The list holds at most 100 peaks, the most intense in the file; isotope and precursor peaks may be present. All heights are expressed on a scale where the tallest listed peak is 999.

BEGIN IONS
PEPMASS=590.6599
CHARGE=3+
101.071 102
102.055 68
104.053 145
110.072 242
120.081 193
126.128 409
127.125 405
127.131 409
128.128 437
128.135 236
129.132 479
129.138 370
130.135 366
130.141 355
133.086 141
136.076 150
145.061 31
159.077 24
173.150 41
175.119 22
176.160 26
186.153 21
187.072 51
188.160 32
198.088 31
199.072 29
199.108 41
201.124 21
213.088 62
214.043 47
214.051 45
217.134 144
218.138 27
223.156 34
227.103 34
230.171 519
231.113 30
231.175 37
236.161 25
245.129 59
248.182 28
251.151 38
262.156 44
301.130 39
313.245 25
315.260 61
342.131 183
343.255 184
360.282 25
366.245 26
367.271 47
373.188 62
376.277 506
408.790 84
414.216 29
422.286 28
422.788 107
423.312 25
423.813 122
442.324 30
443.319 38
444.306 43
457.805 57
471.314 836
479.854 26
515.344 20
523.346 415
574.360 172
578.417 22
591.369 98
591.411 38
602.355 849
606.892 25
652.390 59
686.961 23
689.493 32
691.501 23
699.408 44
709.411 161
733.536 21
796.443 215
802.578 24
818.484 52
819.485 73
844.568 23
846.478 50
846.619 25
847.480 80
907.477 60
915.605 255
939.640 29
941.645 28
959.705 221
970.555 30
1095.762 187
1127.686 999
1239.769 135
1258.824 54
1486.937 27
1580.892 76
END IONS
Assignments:
602.355 b3+
471.314 b2+
230.171 whole tag
376.277 y1+
129.132 reporter ion
128.128 reporter ion
523.346 y2+
126.128 reporter ion
127.131 reporter ion
127.125 reporter ion
129.138 reporter ion
130.135 reporter ion
130.141 reporter ion
128.135 reporter ion
796.443 y5+
120.081 immonium F
343.255 b1+
574.360 a3+
709.411 y4+
104.053 immonium M
217.134 internal-PF-CO
101.071 immonium Q
102.055 immonium E
373.188 internal-PFQ
315.260 a1+
907.477 y6-NH3+
652.390 y3+
245.129 internal-PF
818.484 a5+
187.072 internal-GE
846.478 b5+
699.408 b4+
443.319 a2+
231.175 whole tag isotope
145.061 internal-SG
218.138 internal-PF-CO isotope
159.077 internal-GE-CO
Proposed sequence: [TMT6plex]-LQMPFQSGEFK[TMT6plex] (99%)
Theoretical neutral mass: 1768.9588 Da | Error: -0.5 ppm | Backbone bonds with an ion: 10 of 10 | Protein: DNA-directed RNA polymerase, mitochondrial (POLRMT, O00411) | Residues: 144-154 | Species: Homo sapiens | Precursor neutral mass: 1768.958 Da

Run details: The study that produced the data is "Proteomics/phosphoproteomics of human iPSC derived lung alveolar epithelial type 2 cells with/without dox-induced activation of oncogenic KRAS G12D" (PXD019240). The sample material stems from Homo sapiens. Sample details: strain: iPSC line with NKX2-1 GFP and SFTPC tdTomato reporters; material: iPSC-derived alveolar epithelial type 2 cells; genotype: doxycycline-inducible KRAS G12D in AAVS1; extract: whole proteome; tmt mix: doxycycline vs vehicle. The proteins had been digested by trypsin. Tandem mass spectra were obtained on Q Exactive HF-X. Multiply charged fragments may be listed at their singly charged m/z, since the data were charge-deconvoluted.